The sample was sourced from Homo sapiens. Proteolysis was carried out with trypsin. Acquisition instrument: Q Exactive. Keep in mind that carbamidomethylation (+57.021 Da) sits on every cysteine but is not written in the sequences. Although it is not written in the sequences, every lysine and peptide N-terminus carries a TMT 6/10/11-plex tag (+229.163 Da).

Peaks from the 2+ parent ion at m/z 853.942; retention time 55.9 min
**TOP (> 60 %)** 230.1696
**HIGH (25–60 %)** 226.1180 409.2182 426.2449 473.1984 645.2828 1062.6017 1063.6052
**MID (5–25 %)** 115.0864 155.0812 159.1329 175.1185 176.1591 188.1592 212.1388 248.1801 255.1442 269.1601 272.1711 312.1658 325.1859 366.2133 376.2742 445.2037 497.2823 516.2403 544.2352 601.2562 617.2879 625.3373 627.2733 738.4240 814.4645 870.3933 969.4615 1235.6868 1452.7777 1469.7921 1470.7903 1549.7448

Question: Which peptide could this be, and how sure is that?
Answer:
1) Y(ph)ATPQVIQAPGPR: 99%

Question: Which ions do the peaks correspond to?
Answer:
| m/z | ion |
|---|---|
| 175.1185 | y(1) |
| 272.1711 | y(2) |
| 426.2449 | y(4) |
| 497.2823 | y(5) |
| 625.3373 | y(6) |
| 738.4240 | y(7) |
| 1062.6017 | y(10) |
| 473.1984 | b(1) |
| 544.2352 | b(2) |
| 645.2828 | b(3) |
| 870.3933 | b(5) |
| 969.4615 | b(6) |
| 255.1442 | y(2)-17 |
| 312.1658 | y(3)-17 |
| 409.2182 | y(4)-17 |
| 627.2733 | b(3)-18 |
| 445.2037 | a(1) |
| 516.2403 | a(2) |
| 617.2879 | a(3) |
| 155.0812 | PG internal |
| 226.1180 | PQ internal |
| 325.1859 | PQV internal |
| 230.1696 | cleaved tag |